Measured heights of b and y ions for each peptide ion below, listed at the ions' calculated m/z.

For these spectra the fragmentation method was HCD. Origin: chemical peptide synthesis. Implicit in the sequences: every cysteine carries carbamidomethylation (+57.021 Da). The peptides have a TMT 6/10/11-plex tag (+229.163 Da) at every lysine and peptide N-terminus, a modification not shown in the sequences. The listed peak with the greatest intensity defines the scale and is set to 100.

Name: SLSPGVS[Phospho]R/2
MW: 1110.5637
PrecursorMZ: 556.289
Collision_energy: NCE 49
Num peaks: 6
175.1190 39 y1
317.2022 81 b1
430.2863 64 b2
517.3184 100 b3
614.3711 3 b4
671.3926 36 b5

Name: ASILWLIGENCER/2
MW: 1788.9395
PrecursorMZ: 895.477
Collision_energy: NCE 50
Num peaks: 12
175.1190 38 y1
301.2073 59 b1
304.1616 5 y2
388.2393 100 b2
464.1922 3 y3
501.3234 55 b3
578.2351 6 y4
614.4075 45 b4
764.2992 3 y6
800.4868 8 b5
877.3832 1 y7
913.5709 1 b6

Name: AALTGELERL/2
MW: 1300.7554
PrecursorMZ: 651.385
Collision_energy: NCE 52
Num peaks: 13
132.1019 5 y1
288.2030 25 y2
301.2073 82 b1
372.2444 100 b2
417.2456 24 y3
485.3285 40 b3
530.3297 6 y4
586.3762 18 b4
643.3976 26 b5
716.3937 2 y6
772.4402 17 b6
817.4414 3 y7
885.5243 1 b7

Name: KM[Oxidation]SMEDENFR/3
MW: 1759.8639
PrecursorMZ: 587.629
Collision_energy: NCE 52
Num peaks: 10
175.1190 100 y1
294.2177 11 b1++
322.1874 12 y2
436.2303 26 y3
565.2729 43 y4
587.4281 4 b1
680.2998 10 y5
809.3424 2 y6
940.3829 8 y7
1027.4149 3 y8

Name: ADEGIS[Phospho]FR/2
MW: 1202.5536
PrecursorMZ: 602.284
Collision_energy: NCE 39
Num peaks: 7
175.1190 97 y1
301.2073 24 b1
322.1874 42 y2
416.2343 100 b2
545.2769 61 b3
602.2983 49 b4
715.3824 18 b5

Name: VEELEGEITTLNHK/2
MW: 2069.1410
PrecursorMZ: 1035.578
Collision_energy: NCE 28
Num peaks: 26
329.2386 60 b1
376.2757 85 y1
458.2812 41 b2
513.3347 75 y2
587.3238 76 b3
627.3776 71 y3
700.4079 49 b4
740.4617 32 y4
829.4504 100 b5
841.5093 30 y5
871.4621 13 y13++
886.4719 24 b6
942.5570 66 y6
1015.5145 80 b7
1055.6411 44 y7
1128.5986 58 b8
1184.6836 13 y8
1229.6462 27 b9
1241.7051 67 y9
1330.6940 20 b10
1370.7477 29 y10
1443.7780 13 b11
1483.8318 24 y11
1557.8209 15 b12
1612.8744 13 y12
1694.8799 16 b13

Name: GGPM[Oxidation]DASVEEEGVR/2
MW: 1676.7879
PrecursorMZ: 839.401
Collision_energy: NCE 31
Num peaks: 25
175.1190 56 y1
274.1874 3 y2
287.1917 33 b1
331.2088 87 y3
344.2131 40 b2
441.2659 2 b3
460.2514 60 y4
588.3013 5 b4
589.2940 50 y5
667.7983 3 y12++
703.3282 68 b5
718.3366 10 y6
774.3654 11 b6
817.4050 11 y7
861.3974 11 b7
904.4371 13 y8
960.4658 13 b8
975.4742 100 y9
1089.5084 14 b9
1090.5011 13 y10
1218.5510 9 b10
1334.5892 3 y12
1347.5936 7 b11
1391.6107 2 y13
1404.6150 3 b12

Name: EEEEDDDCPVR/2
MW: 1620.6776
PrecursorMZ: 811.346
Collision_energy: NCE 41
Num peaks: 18
175.1190 40 y1
274.1874 2 y2
359.2128 21 b1
371.2401 17 y3
488.2554 18 b2
531.2708 100 y4
617.2980 18 b3
646.2977 26 y5
746.3406 12 b4
761.3246 17 y6
861.3676 18 b5
876.3516 5 y7
976.3945 17 b6
1005.3942 4 y8
1091.4214 31 b7
1134.4368 4 y9
1251.4520 6 b8
1263.4794 4 y10

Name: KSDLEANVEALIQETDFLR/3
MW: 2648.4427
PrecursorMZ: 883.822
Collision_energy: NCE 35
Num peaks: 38
175.1190 11 y1
288.2030 2 y2
294.2177 1 b1++
337.7337 1 b2++
395.2472 46 b3++
435.2714 20 y3
451.7892 6 b4++
516.3105 37 b5++
550.2984 3 y4
551.8290 29 b6++
587.4281 2 b1
608.8505 100 b7++
651.3461 12 y5
658.3847 37 b8++
722.9060 66 b9++
758.4246 52 b10++
780.3887 13 y6
789.4871 7 b3
814.9666 14 b11++
871.5087 3 b12++
902.5712 3 b4
908.4472 30 y7
935.5380 1 b13++
1021.5313 36 y8
1031.6138 9 b5
1102.6509 5 b6
1134.6154 22 y9
1205.6525 27 y10
1216.6937 12 b7
1238.1727 3 b18++
1315.7622 2 b8
1334.6951 26 y11
1433.7634 6 y12
1444.8048 4 b9
1515.8419 3 b10
1547.8064 4 y13
1618.8435 3 y14
1860.9702 2 y16

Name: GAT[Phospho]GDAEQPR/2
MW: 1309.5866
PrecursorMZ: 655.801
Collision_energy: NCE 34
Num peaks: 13
175.1190 12 y1
272.1717 26 y2
287.1917 9 b1
358.2288 15 b2
400.2303 36 y3
529.2729 6 y4
539.2428 10 b3
600.3100 100 y5
711.2912 16 b5
772.3584 52 y7
782.3283 5 b6
911.3709 9 b7
1039.4294 10 b8

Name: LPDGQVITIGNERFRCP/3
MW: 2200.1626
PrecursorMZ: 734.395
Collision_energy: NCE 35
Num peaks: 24
116.0706 4 y1
276.1013 6 y2
343.2543 73 b1
368.1896 12 y5++
432.2024 2 y3
432.7109 2 y6++
440.3070 2 b2
555.3340 26 b3
574.7851 3 y9++
579.2708 6 y4
612.3555 8 b4
625.3090 4 y10++
681.8510 4 y11++
731.3852 4 y12++
735.3719 11 y5
740.4140 46 b5
811.9568 3 b13++
823.9252 85 y14++
839.4824 34 b6
881.4387 13 y15++
929.9651 100 y16++
952.5665 6 b7
1053.6141 5 b8
1249.6106 4 y10

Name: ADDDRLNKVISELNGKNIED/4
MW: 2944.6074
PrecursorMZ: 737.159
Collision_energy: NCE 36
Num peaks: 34
134.0448 4 y1
263.0874 4 y2
301.2073 4 b1
401.6983 5 b5++
416.2343 18 b2
462.9296 4 b8+++
495.9524 4 b9+++
531.2612 84 b3
533.6470 5 b10+++
562.6577 7 b11+++
605.6719 44 b12+++
643.3666 100 b13+++
646.2881 18 b4
681.3809 33 b14+++
693.8907 4 b8++
700.3881 16 b15+++
715.4158 4 y15+++
743.4249 9 b9++
767.4495 16 y16+++
799.9670 2 b10++
805.7917 42 y17+++
819.4741 15 b16+++
843.4830 9 b11++
844.1341 5 y18+++
847.4723 5 y5
857.4883 25 b17+++
904.4937 16 y6
908.0043 13 b12++
964.5463 4 b13++
1018.5367 15 y7
1021.5677 5 b14++
1029.5162 5 b7
1072.6200 4 y15++
1131.6207 9 y8

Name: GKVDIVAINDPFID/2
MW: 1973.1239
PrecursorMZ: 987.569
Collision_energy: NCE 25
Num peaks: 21
247.1288 1 y2
491.2500 22 y4
571.3709 5 b7++
606.2770 4 y5
627.9129 10 b8++
684.9344 8 b9++
720.3199 4 y6
742.4479 100 b10++
790.9742 10 b11++
833.4039 2 y7
858.5449 7 b4
864.5084 54 b12++
904.4411 3 y8
921.0505 53 b13++
971.6290 3 b5
1070.6974 7 b6
1116.5935 1 y10
1141.7345 6 b7
1254.8186 9 b8
1368.8615 4 b9
1483.8884 12 b10